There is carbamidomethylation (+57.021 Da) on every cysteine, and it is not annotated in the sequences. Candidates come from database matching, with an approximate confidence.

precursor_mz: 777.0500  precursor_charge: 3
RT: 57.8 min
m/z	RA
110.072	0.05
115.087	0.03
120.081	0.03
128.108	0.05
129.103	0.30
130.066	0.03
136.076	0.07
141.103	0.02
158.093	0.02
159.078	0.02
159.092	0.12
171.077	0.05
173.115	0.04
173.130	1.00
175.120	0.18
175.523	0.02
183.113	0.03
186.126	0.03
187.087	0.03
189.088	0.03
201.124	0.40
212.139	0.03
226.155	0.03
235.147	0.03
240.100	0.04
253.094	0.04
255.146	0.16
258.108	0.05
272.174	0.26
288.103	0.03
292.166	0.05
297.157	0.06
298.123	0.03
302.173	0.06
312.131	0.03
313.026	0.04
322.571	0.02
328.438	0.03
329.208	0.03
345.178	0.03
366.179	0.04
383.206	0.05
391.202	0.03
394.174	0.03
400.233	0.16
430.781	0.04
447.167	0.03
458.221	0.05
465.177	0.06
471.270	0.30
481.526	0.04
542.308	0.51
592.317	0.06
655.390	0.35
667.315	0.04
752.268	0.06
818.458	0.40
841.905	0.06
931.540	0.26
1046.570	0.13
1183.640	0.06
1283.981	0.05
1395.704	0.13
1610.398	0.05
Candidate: (+43.01)-VTSSAVCVSPDHDIYLAAQPR (confident)
Modified residues: carbamylation on the N-terminus
Elemental formula: C99H157N29O34S
Share of listed intensity explained: 53%
Bond coverage: 11 of 20
Protein's organism: Homo sapiens
Order taken from the database: V1-S9, P10-D11
Assignments:
  175.120 y1 +R
  272.174 y2 +P
  400.233 y3 +Q
  471.270 y4 +A
  542.308 y5 +A
  655.390 y6 +L
  818.458 y7 +Y
  931.540 y8 +I
  1046.570 y9 +D
  1183.640 y10 +H
  592.317 y10(2+)
  1395.704 y12 +PD
  158.093 y1-17
  255.146 y2-17
  383.206 y3-17
  115.087 a1
  159.078 int(SA)
  171.077 int(TS-18)
  189.088 int(TS)
  253.094 int(DH)
  297.157 int(AQP)
  345.178 int(SSAV)
  366.179 int(HDI)
  465.177 int(PDHD)
  110.072 immonium H
  136.076 immonium Y

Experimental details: Derived from Homo sapiens. Method used for fragmentation: HCD.